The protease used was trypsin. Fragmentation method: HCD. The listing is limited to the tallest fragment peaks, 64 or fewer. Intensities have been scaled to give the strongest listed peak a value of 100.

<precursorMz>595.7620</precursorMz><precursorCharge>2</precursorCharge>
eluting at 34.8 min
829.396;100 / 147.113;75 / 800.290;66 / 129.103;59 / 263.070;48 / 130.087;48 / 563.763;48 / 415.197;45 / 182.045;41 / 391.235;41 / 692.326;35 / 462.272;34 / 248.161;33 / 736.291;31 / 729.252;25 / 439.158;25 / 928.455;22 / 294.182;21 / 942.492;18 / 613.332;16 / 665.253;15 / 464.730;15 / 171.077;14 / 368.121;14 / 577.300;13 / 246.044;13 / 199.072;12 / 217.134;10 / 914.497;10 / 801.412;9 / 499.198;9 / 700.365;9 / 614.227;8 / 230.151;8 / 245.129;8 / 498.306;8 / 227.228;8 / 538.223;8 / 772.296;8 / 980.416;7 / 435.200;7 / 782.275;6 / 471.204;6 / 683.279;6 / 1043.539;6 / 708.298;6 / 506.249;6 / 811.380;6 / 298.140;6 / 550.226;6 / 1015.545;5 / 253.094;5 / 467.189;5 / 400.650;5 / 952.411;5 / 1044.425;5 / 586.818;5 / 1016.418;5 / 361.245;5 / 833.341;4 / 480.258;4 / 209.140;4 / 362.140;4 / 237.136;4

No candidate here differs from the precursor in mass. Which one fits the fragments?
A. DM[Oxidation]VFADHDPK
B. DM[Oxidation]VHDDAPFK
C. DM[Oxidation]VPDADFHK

Answer: B (DM[Oxidation]VHDDAPFK).

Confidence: high
Interpreted peaks:
129.103 y1-H2O+
130.087 y1-NH3+
147.113 y1+
199.072 b2-CH4SO+
209.140 int VH-CO
217.134 int PF-CO
237.136 int VH
245.129 int PF
253.094 int HD
263.070 b2+
294.182 y2+
298.140 b3-CH4SO+
362.140 b3+
368.121 int HDD
391.235 y3+
400.650 b7++
415.197 y7++
435.200 b4-CH4SO+
439.158 int HDDA
462.272 y4+
464.730 y8++
467.189 int VHDD
471.204 a4+
499.198 b4+
550.226 b5-CH4SO+
563.763 parent-CH4SO++
577.300 y5+
614.227 b5+
665.253 b6-CH4SO+
692.326 y6+
729.252 b6+
736.291 b7-CH4SO+
772.296 a7+
782.275 b7-H2O+
800.290 b7+
811.380 y7-H2O+
833.341 b8-CH4SO+
928.455 y8+
980.416 b9-CH4SO+